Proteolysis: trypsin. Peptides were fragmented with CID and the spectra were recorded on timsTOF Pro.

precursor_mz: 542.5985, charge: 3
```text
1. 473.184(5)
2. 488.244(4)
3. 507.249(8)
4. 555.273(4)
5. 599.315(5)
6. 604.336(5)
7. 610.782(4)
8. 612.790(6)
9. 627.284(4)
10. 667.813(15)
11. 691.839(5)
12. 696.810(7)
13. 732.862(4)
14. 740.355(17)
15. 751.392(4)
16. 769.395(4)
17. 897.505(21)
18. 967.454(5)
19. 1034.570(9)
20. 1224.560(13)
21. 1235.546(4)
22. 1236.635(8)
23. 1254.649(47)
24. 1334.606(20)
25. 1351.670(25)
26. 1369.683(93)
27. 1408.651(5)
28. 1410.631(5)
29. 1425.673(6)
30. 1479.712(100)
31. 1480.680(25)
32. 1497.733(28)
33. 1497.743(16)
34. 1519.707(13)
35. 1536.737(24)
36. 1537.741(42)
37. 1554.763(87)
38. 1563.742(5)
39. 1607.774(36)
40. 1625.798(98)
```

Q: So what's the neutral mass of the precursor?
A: 1624.774 Da, i.e. (m/z − 1.00728) × 3.

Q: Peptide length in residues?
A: 14 residues long.

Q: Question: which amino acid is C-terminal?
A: Residue: lysine (K).

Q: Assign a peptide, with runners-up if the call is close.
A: AGQN[+0.9840]GYHHRTELNK (probable, 90%)

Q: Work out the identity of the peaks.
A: 473.18 = int. N[+0.9840]GYH, 599.32 = y9^2, 604.34 = y5, 740.36 = y12-18^2, 897.51 = y7, 1034.57 = y8, 1235.55 = b11-17, 1236.64 = y10-18, 1254.65 = y10, 1351.67 = y11-18, 1369.68 = y11, 1479.71 = y12-18, 1497.73 = y12, 1536.74 = y13-18, 1537.74 = y13-17, 1554.76 = y13, 1625.80 = precursor

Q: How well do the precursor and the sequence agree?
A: theoretical_mz=542.5975; error=+1.9 ppm.

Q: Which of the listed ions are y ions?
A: y5, y7, y8, y9, y10, y11, y12 and y13.

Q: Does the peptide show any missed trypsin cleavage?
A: 1 skipped, after R9.

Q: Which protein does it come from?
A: Large ribosomal subunit protein uL3z (ARP1, P17094), residues 270 to 283 (other genes whose proteins hold it: 6).